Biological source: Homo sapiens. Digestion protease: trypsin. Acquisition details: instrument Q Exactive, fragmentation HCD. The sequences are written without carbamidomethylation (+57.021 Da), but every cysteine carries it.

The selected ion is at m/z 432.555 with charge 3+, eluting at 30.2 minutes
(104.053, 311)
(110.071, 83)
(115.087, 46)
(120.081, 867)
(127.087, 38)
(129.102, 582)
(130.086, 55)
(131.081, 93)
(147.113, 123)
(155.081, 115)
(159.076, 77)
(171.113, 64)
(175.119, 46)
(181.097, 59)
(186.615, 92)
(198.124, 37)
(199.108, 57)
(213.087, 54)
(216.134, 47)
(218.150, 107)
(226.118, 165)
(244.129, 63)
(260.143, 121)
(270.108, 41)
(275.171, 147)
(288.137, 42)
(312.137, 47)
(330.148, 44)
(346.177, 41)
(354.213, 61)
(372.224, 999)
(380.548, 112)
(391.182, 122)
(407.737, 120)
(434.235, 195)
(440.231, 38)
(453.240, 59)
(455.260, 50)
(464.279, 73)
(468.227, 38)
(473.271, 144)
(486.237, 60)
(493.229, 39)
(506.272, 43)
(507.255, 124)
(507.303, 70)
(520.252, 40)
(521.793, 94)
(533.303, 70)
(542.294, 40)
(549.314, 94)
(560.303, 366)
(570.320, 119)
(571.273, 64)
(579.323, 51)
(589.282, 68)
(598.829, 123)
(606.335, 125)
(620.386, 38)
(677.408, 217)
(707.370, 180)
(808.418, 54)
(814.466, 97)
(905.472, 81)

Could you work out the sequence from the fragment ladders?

From precursor m/z 432.555 and charge 3+, the neutral mass comes to 1294.643 Da.

y series (read from the C-terminus; start 19.018, water plus a proton):
y1 147.113: +128.095 = K
y2 218.150: +71.037 = A
y3 275.171: +57.021 = G
y4 372.224: +97.053 = P
y5 473.271: +101.047 = T
y6 560.303: +87.032 = S
y7 707.370: +147.067 = F
y8 808.418: +101.048 = T
y9 905.472: +97.054 = P
Subtract the last y ion from the whole peptide (MH+): 390.18 = a stretch of undetermined residues

b series | from N-terminus | start H+ (1.007):
b2 260.143: +259.136 = a gap that could be K + M
b3 391.182: +131.039 = M
b5 589.282: +198.100 = a gap that could be P + T

That gives {259.136}MPTFSTPGAK; these steps do not settle the rest.

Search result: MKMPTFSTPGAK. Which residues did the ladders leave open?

MK accounts for the 259.136 gap (calc. 259.135).
Whole peptide: calculated 1294.641 Da, measured 1294.643.

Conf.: 99%
Assigned peaks: 372.224 (y4), 120.081 (imm. F), 129.102 (y1-H2O), 560.303 (y6), 104.053 (imm. M), 707.370 (y7), 226.118 (PGA internal), 275.171 (y3), 473.271 (y5), 147.113 (y1), 391.182 (b3), 260.143 (b2), 155.081 (PG internal), 218.150 (y2), 186.615 (y4²⁺), 905.472 (y9), 589.282 (b5), 571.273 (b5-H2O), 171.113 (PT-CO internal), 354.213 (y4-H2O), 453.240 (y9²⁺), 181.097 (PT-H2O internal), 199.108 (PT internal), 130.086 (y1-NH3), 808.418 (y8), 455.260 (y5-H2O), 312.137 (MPT-H2O internal), 330.148 (MPT internal), 346.177 (y10³⁺), 542.294 (y6-H2O), 127.087 (PG-CO internal)